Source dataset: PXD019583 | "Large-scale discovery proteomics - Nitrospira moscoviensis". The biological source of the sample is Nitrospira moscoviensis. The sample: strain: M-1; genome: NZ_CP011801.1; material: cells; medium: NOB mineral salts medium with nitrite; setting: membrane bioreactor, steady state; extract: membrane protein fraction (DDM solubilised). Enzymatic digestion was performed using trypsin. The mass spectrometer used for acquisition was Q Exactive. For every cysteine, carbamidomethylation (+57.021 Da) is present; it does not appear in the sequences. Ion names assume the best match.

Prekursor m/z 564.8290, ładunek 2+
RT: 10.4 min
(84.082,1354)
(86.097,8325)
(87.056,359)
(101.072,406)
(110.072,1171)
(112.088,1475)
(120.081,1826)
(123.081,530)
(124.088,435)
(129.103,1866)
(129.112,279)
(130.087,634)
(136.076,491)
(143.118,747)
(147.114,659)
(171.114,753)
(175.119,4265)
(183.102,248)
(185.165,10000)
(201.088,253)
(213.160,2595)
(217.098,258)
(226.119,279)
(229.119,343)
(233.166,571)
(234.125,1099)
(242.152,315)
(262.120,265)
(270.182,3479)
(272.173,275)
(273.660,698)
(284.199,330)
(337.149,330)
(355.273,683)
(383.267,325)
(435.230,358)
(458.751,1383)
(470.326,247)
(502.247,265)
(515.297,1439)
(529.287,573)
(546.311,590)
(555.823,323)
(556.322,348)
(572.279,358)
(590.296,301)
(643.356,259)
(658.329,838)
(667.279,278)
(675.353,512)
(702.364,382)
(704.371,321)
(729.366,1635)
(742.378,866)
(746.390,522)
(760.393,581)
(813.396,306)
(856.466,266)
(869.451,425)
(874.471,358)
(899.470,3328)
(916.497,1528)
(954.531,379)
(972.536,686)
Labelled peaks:
86.10	L/I immonium
101.07	Q immonium
112.09	R-17 immonium
129.11	R immonium
143.12	int(IG-28)
171.11	int(IG)
175.12	y1
185.17	a2
201.09	int(AE)
213.16	b2
242.15	int(GLA)
270.18	b3
284.20	int(IGL)
355.27	a4
383.27	b4
458.75	y8^2
515.30	y9^2
529.29	y4-17
546.31	y4
555.82	parent-18^2
556.32	parent-17^2
658.33	y5-17
675.35	y5
729.37	y6-17
746.39	y6
899.47	y8-17
916.50	y8
954.53	b9
Peptide candidates:
#1 VIGLAESQRR [0.99]
Elemental formula: C47H85N17O15
Monoisotopic mass: 1127.6411 Da
Error: +2.1 ppm
Backbone bonds with an ion: 7 of 9
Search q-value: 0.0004
From protein: Putative Heavy metal efflux system, membrane fusion protein (NITMOv2_2615, A0A0K2GDK0)
Protein positions: 195-204
Taxon: Nitrospira moscoviensis
Observed mass: 1127.643 Da